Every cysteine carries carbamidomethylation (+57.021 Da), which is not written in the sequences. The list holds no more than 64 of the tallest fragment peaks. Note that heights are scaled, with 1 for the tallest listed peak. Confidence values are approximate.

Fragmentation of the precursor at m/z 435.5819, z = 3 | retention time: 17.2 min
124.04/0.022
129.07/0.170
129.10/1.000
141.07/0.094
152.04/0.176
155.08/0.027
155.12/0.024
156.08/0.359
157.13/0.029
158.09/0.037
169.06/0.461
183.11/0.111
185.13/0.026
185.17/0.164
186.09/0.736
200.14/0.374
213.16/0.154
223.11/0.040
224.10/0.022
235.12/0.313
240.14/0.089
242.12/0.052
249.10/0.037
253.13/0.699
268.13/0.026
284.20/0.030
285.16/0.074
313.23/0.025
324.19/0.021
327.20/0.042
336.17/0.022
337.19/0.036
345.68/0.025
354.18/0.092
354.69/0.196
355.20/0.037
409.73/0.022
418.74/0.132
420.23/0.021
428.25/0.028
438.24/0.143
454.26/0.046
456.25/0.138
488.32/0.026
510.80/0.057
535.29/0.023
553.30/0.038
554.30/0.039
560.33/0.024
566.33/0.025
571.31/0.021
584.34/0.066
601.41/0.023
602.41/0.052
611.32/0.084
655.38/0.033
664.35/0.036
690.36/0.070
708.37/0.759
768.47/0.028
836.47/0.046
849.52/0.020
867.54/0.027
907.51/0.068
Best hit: GQVLAKPGSITPH, very high
Calculated monoisotopic mass: 1303.7248 Da; Precursor mass error: -0.7 ppm; Intensity explained: 70%; Termini: one end was not made by the enzyme
Peak assignments: internal PG = 155.08, y1 = 156.08, internal LA-CO = 157.13, a2 = 158.09, b2-NH3 = 169.06, internal LA = 185.13, internal VL-CO = 185.17, b2 = 186.09, internal AK = 200.14, internal VL = 213.16, internal PGS-H2O = 224.10, y2-H2O = 235.12, internal PGS = 242.12, y2 = 253.13, b3-NH3 = 268.13, internal VLA = 284.20, b3 = 285.16, internal LAK = 313.23, y3-H2O = 336.17, y7-H2O²⁺ = 345.68, y3 = 354.18, y7²⁺ = 354.69, internal PGSI = 355.20, y8-H2O²⁺ = 409.73, y8²⁺ = 418.74, y9²⁺ = 454.26, internal PGSIT = 456.25, y10²⁺ = 510.80, internal PGSITP = 553.30, y5 = 554.30, y11²⁺ = 560.33, b12-H2O²⁺ = 566.33, y6 = 611.32, y7-H2O = 690.36, y7 = 708.37, y8 = 836.47, y9 = 907.51

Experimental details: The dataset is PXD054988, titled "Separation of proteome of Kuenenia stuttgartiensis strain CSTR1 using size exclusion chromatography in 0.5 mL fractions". The sample analysed here came from Candidatus Kuenenia stuttgartensis. Conditions of this sample: run type: fraction series; strain: CSTR1; material: cell extract; extract: size exclusion fraction F18 (0.5 mL); fraction: F18. The proteins had been digested by trypsin. These are HCD spectra acquired on Orbitrap Fusion.